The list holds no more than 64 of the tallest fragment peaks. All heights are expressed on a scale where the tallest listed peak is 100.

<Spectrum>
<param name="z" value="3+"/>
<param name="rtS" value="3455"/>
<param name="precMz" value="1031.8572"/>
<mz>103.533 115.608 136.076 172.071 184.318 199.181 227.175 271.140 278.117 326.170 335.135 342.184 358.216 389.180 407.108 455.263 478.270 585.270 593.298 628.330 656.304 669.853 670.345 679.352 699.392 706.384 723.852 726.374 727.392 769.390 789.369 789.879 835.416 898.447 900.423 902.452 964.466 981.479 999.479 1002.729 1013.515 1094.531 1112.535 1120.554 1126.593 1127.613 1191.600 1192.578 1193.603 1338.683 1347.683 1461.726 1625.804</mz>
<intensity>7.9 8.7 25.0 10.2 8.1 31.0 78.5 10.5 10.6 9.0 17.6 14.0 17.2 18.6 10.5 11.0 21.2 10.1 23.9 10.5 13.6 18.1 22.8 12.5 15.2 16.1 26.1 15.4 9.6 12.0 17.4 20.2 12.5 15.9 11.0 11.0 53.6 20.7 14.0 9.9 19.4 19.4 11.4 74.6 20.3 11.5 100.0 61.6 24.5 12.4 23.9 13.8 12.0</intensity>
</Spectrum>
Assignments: imm. Y (136.08) | int(NG) (172.07) | a2 (199.18) | b2 (227.18) | int(NGV) (271.14) | int(YNG) (335.14) | int(LMP) (342.18) | b3 (358.22) | b4 (455.26) | y4 (478.27) | int(PMINE) (585.27) | y5 (593.30) | int(PMINEA) (656.30) | b6 (699.39) | y6 (706.38) | y7 (835.42) | y8 (964.47) | b9 (1013.52) | y10 (1120.55) | b10 (1126.59) | y11 (1191.60) | b12-H2O (1338.68) | y13 (1347.68) | y14 (1461.73)
Plausible peptides:
1. ILMPMINEAIETLYNGVAGVEEIDTVMK - very strong
Theoretical neutral mass: 3092.5484 Da
Error: +0.4 ppm
Explained intensity: 58%
Protein match: 3-hydroxybutyryl-CoA dehydrogenase (Celly_3277, F0RF77)
Organism: Cellulophaga lytica

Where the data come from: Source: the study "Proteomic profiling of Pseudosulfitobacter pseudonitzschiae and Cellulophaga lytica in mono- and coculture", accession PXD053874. Organisms in this study: Cellulophaga lytica and Pseudosulfitobacter pseudonitzschiae. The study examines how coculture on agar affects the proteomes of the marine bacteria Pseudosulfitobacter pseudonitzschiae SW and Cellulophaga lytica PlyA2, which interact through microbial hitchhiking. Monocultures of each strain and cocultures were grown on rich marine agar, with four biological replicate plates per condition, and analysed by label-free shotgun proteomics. Recorded for this sample: material: cells from agar colonies; medium: RMAR agar (1.2% agar). Proteins were digested with trypsin. The fragmentation method was HCD, and the measurements were made on Orbitrap Exploris 480.